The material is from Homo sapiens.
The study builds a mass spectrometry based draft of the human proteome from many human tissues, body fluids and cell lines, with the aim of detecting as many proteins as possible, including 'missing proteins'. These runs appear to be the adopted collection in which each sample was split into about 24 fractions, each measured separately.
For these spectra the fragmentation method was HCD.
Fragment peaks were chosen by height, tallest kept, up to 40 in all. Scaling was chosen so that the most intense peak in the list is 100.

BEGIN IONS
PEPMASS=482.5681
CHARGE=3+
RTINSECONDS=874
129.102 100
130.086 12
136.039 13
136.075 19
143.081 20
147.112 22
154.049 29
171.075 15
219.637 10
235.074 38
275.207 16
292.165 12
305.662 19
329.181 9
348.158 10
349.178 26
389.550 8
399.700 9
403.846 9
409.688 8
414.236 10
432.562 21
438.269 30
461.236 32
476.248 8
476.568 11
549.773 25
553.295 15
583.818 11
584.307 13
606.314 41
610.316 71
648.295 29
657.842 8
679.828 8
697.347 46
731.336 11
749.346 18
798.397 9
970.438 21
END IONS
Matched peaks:
147.112  y1 +K
275.207  y2 +K
438.269  y3 +Y
219.637  y3^2
553.295  y4 +D
610.316  y5 +G
305.662  y5^2
697.347  y6 +S
349.178  y6^2
798.397  y7 +T
399.700  y7^2
970.438  y9 +GD
549.773  y10^2 +K
606.314  y11^2 +I
679.828  y12^2 +M(ox)
235.074  b2 +SM(ox)
348.158  b3 +I
476.248  b4 +K
648.295  b6 +GD
749.346  b7 +T
129.102  y1-H2O
130.086  y1-NH3
171.075  b2-CH4SO
731.336  b7-H2O
409.688  b8-H2O^2
461.236  prec-CH4SO^3
476.568  prec-H2O^3
292.165  internal YK
414.236  internal IKGD
136.075  immonium Y
Best hit: SM(ox)IKGDTSGDYKK
Match confidence: secure
Lower-ranked matches: none found
Mods: oxidation on M2
Formula: C60H100N16O23S
Calculated monoisotopic mass: 1444.6868 Da
Precursor mass error: -3.0 ppm
Intensity explained: 83%
Bond coverage: 11 of 12
Organism: Homo sapiens